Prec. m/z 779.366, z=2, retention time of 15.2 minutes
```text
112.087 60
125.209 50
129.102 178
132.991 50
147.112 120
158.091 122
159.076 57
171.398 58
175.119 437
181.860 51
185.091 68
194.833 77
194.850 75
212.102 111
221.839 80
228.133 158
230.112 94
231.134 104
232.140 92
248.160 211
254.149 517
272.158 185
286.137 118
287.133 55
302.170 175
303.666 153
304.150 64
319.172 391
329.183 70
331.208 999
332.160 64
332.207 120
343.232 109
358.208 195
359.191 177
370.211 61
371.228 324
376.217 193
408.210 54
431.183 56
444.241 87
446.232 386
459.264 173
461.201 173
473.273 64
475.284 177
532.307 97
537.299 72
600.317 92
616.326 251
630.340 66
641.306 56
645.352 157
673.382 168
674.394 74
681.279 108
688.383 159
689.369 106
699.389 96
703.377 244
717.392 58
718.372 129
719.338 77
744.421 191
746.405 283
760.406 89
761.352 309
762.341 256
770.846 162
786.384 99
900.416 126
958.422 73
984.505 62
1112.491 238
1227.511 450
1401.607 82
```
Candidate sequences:
1. RSVQEGENPDDGVR [99%]
Mods: none
Calculated monoisotopic mass: 1556.7179 Da
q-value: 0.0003
Stretches of unproven order: S2-E5, G6-E7, P9-D10, G12-V13
Interpreted peaks:
mz,ion
331.208,y3
1227.511,b11
175.119,y1
446.232,y4
1112.491,b10
770.846,p-17^2+
900.416,b8
158.091,y1-17
786.384,b7
600.317,b5
1401.607,y13
958.422,y9
112.087,immonium R-17

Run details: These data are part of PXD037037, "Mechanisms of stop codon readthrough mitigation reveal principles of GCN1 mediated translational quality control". Organisms in this study: Caenorhabditis elegans and Homo sapiens. Cleaved with trypsin. Fragment spectra were generated by HCD and measured on Q Exactive HF.